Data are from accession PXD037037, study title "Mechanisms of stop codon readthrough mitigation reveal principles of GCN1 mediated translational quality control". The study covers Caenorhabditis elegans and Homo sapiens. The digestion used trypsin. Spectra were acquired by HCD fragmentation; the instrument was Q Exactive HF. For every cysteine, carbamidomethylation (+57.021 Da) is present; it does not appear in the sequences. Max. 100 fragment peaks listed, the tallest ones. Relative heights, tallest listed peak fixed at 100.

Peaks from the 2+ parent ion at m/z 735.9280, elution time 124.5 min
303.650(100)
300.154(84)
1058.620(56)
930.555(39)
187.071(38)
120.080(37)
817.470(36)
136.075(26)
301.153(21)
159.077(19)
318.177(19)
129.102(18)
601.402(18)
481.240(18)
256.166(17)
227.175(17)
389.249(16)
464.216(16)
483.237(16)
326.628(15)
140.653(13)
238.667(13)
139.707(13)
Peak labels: 389.25: y3 +LTR | 601.40: y5 +IV | 817.47: y7 +SE | 930.56: y8 +L | 1058.62: y9 +Q | 187.07: b2 +DA | 300.15: b3 +L | 159.08: a2 | 227.18: internal-LI
Top hit: DALIQLSEIVLTR
Match confidence: confident, 99%
Modifications: none
Error: -2.6 ppm
Share of listed intensity explained: 49%
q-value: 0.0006
Protein match: All trans-polyprenyl-diphosphate synthase PDSS1 (PDSS1, Q5T2R2)